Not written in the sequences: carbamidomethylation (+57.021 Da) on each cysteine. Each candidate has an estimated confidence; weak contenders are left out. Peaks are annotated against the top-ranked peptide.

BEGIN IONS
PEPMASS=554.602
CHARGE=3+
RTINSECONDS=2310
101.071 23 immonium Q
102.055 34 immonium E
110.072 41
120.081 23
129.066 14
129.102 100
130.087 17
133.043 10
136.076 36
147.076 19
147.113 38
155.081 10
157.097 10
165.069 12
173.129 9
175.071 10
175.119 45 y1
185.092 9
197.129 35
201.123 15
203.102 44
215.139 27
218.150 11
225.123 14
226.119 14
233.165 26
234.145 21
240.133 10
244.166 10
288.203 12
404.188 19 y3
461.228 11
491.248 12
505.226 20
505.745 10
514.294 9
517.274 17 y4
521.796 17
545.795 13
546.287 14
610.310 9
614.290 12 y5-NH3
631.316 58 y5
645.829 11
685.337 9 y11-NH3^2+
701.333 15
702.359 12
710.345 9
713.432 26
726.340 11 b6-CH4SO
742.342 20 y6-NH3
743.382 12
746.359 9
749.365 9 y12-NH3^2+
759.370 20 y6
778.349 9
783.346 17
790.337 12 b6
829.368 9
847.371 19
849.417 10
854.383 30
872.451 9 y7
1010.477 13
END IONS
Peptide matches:
- M[Oxidation]QEKEQLQNLNDR (secure)
PTMs: oxidation on M1
Calculated mass: 1660.7839 Da
Bonds covered: 6 of 12
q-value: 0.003
Source protein: IF rod domain-containing protein (DPMN_107716, A0A9D4QLA8)
Protein positions: 46-58
Measured neutral mass: 1660.784 Da

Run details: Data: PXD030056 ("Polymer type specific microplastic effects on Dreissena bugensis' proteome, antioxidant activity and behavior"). The sample was prepared from Dreissena rostriformis bugensis. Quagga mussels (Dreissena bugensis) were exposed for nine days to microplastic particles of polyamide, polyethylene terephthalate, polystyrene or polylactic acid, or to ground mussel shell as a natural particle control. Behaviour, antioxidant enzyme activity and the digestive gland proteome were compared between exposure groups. Sample conditions: material: digestive gland. Digestion was done with trypsin. Analysis was carried out on Q Exactive HF-X.